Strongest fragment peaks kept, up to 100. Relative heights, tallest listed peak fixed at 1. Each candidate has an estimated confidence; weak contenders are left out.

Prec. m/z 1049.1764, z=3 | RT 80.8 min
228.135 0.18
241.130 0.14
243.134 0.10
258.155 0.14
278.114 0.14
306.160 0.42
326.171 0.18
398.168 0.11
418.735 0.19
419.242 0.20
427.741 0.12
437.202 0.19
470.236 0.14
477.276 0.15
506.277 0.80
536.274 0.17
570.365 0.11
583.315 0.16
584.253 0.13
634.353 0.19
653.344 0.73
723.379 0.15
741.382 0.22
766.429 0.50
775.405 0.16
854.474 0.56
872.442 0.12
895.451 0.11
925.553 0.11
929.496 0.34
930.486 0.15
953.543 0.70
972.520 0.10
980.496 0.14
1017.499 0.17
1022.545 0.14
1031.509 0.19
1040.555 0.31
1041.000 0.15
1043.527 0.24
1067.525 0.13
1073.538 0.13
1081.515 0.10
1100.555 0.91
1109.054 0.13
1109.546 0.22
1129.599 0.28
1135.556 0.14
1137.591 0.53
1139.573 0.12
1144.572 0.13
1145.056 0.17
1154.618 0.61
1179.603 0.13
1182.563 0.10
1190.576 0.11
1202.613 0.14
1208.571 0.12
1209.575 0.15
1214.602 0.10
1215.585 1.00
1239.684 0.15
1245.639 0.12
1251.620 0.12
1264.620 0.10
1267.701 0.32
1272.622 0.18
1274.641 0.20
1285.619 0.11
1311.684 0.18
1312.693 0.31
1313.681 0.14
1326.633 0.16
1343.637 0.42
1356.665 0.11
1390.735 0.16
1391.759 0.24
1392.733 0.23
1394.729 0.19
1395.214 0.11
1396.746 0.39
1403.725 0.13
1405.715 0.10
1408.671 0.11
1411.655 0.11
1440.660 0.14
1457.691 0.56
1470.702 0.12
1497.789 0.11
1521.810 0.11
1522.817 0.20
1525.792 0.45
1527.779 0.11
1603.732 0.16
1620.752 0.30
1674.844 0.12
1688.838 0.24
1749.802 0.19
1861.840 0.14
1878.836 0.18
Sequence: TRPDLASLVSNIEEYNQDGNYLFSIMR 0.99
PTMs: none
Molecular formula: C137H213N37O46S
Calculated mass: 3144.5186 Da
Precursor error: -3.6 ppm
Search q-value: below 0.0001
Measured neutral mass: 3144.507 Da
Order not fixed by the main ion series: T1-R2, P3-D4, A6-S7, S10-N11, M26-R27
Fragment assignments: internal NI 228.135 | b2-NH3 241.130 | internal IE 243.134 | b2 258.155 | internal YN 278.114 | y2 306.160 | internal PDL 326.171 | b8-H2O²⁺ 418.735 | y3 419.242 | b8²⁺ 427.741 | b4 470.236 | b9²⁺ 477.276 | y4 506.277 | b5 583.315 | b12²⁺ 634.353 | y5 653.344 | b7-H2O 723.379 | b7 741.382 | y6 766.429 | b8 854.474 | a9 925.553 | y7 929.496 | b9 953.543 | y8 1043.527 | y9 1100.555 | b11-NH3 1137.591 | b11 1154.618 | y10 1215.585 | b12 1267.701 | y11-NH3 1326.633 | y11 1343.637 | b13 1396.746 | y12-NH3 1440.660 | y12 1457.691 | a14 1497.789 | b14 1525.792 | y13-NH3 1603.732 | y13 1620.752 | b15 1688.838 | y14 1749.802 | y15 1878.836

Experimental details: The origin of the sample is Maribacter sp. MAR_2009_72. Sample conditions: strain: MAR_2009_72 (DSM 29384); material: cells; medium: HaHa_100V with 0.3 g/L casamino acids; treatment: galactose; dose: 2 g/L; time: harvest at OD600 0.25. enzyme=trypsin. Instrument and fragmentation method: Q Exactive HF, HCD.